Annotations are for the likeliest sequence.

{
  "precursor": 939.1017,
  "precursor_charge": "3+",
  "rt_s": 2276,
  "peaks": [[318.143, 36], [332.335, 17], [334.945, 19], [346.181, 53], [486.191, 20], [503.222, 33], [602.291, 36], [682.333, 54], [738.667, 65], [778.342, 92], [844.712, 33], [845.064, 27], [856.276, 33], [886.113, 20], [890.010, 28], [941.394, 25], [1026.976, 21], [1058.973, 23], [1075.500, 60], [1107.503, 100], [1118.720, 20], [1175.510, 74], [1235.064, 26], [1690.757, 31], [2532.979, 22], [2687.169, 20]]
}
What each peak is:
* 346.181 = y3 +GNR
* 778.342 = y7
* 941.394 = y8 +Y
* 1175.510 = y10 +PH
* 1690.757 = y15
* 1058.973 = y19(2+)
* 1107.503 = y20(2+) +P
* 602.291 = b6
* 1026.976 = y19-CH4SO(2+)
* 1075.500 = y20-CH4SO(2+)
* 318.143 = internal PGY
Peptide candidates:
- GQVPGYPPSQNPGM[Oxidation]TLPHYPYGDGNR (prob. 0.90)
Formula: C124H179N35O39S
Monoisotopic mass: 2814.2820 Da
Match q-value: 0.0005
From protein: BAG family molecular chaperone regulator 4 (BAG4, O95429)
Residues whose order the peaks leave open: G1-Y6, P8-N11, P12-L16, P17-H18, P20-D23, G24-R26

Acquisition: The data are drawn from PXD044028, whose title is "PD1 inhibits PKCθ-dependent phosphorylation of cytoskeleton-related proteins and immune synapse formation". The sample analysed here came from Homo sapiens. Sample details: material: primary CD4 T cells; extract: anti-PKCθ immunoprecipitation. The proteins were cleaved with trypsin.